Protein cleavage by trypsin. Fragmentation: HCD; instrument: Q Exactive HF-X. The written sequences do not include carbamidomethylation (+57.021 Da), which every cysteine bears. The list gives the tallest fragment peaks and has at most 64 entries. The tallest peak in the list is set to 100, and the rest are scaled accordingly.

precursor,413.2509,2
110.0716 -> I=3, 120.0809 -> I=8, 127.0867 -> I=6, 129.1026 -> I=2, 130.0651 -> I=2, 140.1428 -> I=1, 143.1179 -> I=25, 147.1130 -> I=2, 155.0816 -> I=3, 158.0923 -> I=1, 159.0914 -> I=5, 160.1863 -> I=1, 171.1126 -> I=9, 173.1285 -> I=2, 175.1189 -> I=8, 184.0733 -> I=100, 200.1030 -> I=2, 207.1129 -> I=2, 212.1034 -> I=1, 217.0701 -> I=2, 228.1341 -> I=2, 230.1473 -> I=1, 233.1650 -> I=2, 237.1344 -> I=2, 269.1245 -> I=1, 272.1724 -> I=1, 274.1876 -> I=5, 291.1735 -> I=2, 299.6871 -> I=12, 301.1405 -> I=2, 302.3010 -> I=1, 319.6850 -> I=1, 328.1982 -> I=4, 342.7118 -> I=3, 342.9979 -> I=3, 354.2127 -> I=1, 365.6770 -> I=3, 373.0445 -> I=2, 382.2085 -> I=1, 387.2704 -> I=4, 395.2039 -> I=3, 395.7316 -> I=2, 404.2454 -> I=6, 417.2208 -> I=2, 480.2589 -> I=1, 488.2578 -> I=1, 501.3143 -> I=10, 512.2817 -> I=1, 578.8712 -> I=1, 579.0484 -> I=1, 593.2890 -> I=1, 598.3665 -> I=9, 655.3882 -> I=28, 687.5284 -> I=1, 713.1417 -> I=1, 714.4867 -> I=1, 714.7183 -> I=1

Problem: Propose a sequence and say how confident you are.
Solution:
1) GLGPNLVR [confident]

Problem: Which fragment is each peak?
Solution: 127.0867 int. GP-28 | 143.1179 a2 | 155.0816 int. GP | 158.0923 y1-17 | 171.1126 b2 | 175.1189 y1 | 212.1034 int. PN | 228.1341 b3 | 269.1245 int. GPN | 274.1876 y2 | 291.1735 y5-17(2+) | 299.6871 y5(2+) | 319.6850 y6-17(2+) | 328.1982 y6(2+) | 382.2085 int. LGPN | 387.2704 y3 | 404.2454 parent-18(2+) | 501.3143 y4 | 598.3665 y5 | 655.3882 y6

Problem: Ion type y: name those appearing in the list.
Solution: y1, y2, y3, y4, y5 and y6.